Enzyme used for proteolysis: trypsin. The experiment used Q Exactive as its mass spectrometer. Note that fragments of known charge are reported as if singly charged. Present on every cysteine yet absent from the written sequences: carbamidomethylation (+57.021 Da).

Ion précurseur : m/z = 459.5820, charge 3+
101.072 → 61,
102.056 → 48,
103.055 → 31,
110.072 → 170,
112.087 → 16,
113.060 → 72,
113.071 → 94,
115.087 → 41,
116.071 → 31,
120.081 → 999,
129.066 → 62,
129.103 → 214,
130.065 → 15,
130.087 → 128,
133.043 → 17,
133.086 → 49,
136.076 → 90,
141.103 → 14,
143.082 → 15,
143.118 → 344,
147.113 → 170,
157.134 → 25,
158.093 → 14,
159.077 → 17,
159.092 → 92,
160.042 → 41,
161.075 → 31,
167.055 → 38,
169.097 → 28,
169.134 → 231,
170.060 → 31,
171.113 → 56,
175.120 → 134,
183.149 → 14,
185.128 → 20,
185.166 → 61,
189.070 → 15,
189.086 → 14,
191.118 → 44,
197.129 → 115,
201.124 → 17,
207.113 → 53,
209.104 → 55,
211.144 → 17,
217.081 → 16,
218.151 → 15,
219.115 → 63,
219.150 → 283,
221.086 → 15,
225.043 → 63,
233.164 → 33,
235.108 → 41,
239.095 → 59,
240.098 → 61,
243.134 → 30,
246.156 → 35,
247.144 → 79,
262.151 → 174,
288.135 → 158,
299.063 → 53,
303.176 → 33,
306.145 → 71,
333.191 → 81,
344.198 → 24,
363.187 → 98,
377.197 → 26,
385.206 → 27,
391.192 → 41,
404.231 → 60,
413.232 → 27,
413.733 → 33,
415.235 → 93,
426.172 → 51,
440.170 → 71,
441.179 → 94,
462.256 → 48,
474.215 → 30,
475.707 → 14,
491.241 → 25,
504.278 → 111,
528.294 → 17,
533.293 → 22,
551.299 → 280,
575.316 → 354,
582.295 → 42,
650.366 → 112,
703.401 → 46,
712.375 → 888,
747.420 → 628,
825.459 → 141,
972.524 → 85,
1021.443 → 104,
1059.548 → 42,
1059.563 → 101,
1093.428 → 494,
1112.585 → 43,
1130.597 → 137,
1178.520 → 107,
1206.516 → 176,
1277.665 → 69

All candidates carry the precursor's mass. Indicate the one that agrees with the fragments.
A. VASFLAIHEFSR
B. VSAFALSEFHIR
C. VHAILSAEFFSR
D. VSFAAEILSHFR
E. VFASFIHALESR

Option E: VFASFIHALESR.

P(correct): 99%
Matched peaks: immonium E at 102.056; immonium H at 110.072; immonium R-NH3 at 112.087; immonium F at 120.081; y1-NH3 at 158.093; y1 at 175.120; a2 at 219.150; b2 at 247.144; y2 at 262.151; internal-FAS-H2O at 288.135; internal-FAS at 306.145; y3 at 391.192; y7-H2O²⁺ at 404.231; y7²⁺ at 413.232; y4 at 504.278; y5 at 575.316; y6 at 712.375; y7 at 825.459; y8 at 972.524; y9 at 1059.563; y10-H2O at 1112.585; y10 at 1130.597; y11 at 1277.665